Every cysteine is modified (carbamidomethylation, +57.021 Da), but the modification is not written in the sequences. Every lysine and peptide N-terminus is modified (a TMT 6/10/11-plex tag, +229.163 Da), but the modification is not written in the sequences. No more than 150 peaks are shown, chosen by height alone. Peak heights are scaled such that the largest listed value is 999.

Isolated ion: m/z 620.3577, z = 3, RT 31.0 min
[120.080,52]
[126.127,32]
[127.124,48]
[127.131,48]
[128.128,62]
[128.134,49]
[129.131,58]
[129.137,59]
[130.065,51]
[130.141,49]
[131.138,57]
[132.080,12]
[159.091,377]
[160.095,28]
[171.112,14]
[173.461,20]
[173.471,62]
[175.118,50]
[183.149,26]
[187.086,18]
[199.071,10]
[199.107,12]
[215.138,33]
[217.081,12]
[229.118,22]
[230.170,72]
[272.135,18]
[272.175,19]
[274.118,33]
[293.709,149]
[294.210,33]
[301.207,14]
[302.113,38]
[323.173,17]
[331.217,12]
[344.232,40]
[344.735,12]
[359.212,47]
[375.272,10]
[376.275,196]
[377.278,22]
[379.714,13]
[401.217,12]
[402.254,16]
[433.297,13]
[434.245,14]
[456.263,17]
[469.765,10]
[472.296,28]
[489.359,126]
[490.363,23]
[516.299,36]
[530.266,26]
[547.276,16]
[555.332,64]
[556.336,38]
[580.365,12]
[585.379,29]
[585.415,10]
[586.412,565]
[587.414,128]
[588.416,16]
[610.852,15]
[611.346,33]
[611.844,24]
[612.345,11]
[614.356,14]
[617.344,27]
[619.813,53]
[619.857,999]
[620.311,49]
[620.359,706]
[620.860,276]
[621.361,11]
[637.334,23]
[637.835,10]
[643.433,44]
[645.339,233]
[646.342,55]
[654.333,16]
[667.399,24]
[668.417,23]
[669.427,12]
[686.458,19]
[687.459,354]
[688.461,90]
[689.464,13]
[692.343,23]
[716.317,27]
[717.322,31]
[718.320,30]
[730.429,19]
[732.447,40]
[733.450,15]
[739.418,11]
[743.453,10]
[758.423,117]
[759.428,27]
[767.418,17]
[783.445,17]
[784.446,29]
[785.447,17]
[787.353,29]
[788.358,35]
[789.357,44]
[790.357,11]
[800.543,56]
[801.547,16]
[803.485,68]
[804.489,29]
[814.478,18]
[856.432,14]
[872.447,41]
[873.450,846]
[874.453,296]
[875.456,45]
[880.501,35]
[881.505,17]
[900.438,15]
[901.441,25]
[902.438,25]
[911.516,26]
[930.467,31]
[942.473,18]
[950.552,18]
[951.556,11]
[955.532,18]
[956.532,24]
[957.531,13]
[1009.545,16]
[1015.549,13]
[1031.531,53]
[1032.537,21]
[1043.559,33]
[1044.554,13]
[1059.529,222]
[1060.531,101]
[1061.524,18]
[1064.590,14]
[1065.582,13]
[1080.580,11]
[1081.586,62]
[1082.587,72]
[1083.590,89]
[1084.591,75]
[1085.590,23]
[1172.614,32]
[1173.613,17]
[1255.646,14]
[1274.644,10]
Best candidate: ATNEIDWITPLK
Assignment confidence: confident, 99%
Precursor mass error: -5.0 ppm; Intensity explained: 62%; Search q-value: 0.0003; Source protein: BRO domain-containing protein 1 (CTHT_0034070, G0S639); Location: 15-26; Precursor neutral mass: 1858.051 Da
Interpreted peaks:
m/z 873.45: b6
m/z 620.36: precursor(3+)
m/z 586.41: y3
m/z 159.09: Imm-W
m/z 687.46: y4
m/z 874.45: b6 M+1
m/z 645.34: b4
m/z 1059.53: b7
m/z 376.28: y1
m/z 293.71: y3(2+)
m/z 587.41: y3 M+1
m/z 489.36: y2
m/z 758.42: b5
m/z 1060.53: b7 M+1
m/z 688.46: y4 M+1
m/z 230.17: cleaved tag
m/z 128.13: tag reporter
m/z 129.14: tag reporter
m/z 129.13: tag reporter
m/z 131.14: tag reporter
m/z 800.54: y5
m/z 646.34: b4 M+1
m/z 1031.53: a7
m/z 128.13: tag reporter
m/z 130.14: tag reporter
m/z 127.12: tag reporter
m/z 127.13: tag reporter
m/z 875.46: b6 M+2
m/z 344.23: y4(2+)
m/z 302.11: int(DW)
m/z 516.30: b3
m/z 215.14: int(IT)
m/z 274.12: int(DW-28)
m/z 294.21: y3(2+) M+1
m/z 1172.61: b8
m/z 126.13: tag reporter
m/z 160.10: Imm-W M+1
m/z 617.34: a4
m/z 759.43: b5 M+1
m/z 490.36: y2 M+1
m/z 377.28: y1 M+1
m/z 229.12: int(ID)
m/z 1032.54: a7 M+1
m/z 730.43: a5
m/z 1173.61: b8 M+1
m/z 801.55: y5 M+1
m/z 588.42: y3 M+2
m/z 402.25: b2
m/z 301.21: b1
m/z 614.36: precursor-18(3+)
m/z 1255.65: b9-18
m/z 171.11: int(TP-28)
m/z 689.46: y4 M+2
m/z 401.22: int(WIT)
m/z 199.11: int(TP)
m/z 344.74: y4(2+) M+1
Probably mixed in: EPVIDTALAFCYAR [z=3] - y1 175.12, b2 456.26, b3 555.33, b4 668.42, y5 716.32, b5 783.45, y6 787.35, y7 900.44, b7 955.53

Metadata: The analysed material came from Thermochaetoides thermophila. Sample conditions: strain: CGMCC 3.17990; material: mycelium; medium: CCM medium; time: 3 days growth; temperature: 30, 50 and 55 °C mixed in one TMT set; fraction: 6. The digestion used trypsin. These are HCD spectra acquired on Q Exactive Plus.